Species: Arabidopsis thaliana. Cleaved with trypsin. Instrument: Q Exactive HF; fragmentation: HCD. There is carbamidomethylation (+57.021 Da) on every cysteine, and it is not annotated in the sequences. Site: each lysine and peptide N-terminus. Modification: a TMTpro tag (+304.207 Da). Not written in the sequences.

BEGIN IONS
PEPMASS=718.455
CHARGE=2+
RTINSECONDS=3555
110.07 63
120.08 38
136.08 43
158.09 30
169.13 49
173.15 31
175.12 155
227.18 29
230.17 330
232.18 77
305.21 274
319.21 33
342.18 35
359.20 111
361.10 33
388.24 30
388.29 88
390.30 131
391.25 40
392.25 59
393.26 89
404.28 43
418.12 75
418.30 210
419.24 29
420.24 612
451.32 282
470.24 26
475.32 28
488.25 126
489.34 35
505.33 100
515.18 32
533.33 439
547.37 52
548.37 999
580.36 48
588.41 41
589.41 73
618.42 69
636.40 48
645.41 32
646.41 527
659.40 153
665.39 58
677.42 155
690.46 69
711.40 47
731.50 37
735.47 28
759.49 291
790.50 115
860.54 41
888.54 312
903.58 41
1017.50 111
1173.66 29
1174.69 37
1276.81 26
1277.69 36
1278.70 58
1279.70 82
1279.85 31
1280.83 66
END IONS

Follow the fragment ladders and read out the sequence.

A precursor at m/z 718.455 with charge 2+ means a neutral mass of 1434.895 Da.

y series | from C-terminus | start H2O + H+ (19.018):
y1 451.32: +432.30 = K(+304.21)
y2 548.37: +97.05 = P
y3 677.42: +129.05 = E
y4 790.50: +113.08 = L/I
y5 903.58: +113.08 = L/I
Remaining mass between the last y ion and MH+: 532.32 = a gap, perhaps D + L/I, or E + V, after taking off the terminal +304.21

b series read N-terminus first; origin at a proton (1.007):
b1 420.24: +419.23 = D with the terminal +304.21
b2 533.33: +113.09 = L/I
b3 646.41: +113.08 = L/I
b4 759.49: +113.08 = L/I
b5 888.54: +129.05 = E
Subtracting water and the last b ion from MH+: 529.35 = a gap, perhaps K(+304.21) + P

The peptide comes out as DIIIEPK, calculated mass 1434.894 Da. The ladders do not distinguish L from I.

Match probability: 0.99
What each peak is:
| m/z | ion |
|---|---|
| 227.18 | II internal |
| 305.21 | cleaved tag |
| 392.25 | a1 |
| 420.24 | b1 |
| 451.32 | y1 |
| 505.33 | a2 |
| 533.33 | b2 |
| 548.37 | y2 |
| 618.42 | a3 |
| 646.41 | b3 |
| 659.40 | y3-18 |
| 677.42 | y3 |
| 731.50 | a4 |
| 759.49 | b4 |
| 790.50 | y4 |
| 860.54 | a5 |
| 888.54 | b5 |
| 903.58 | y5 |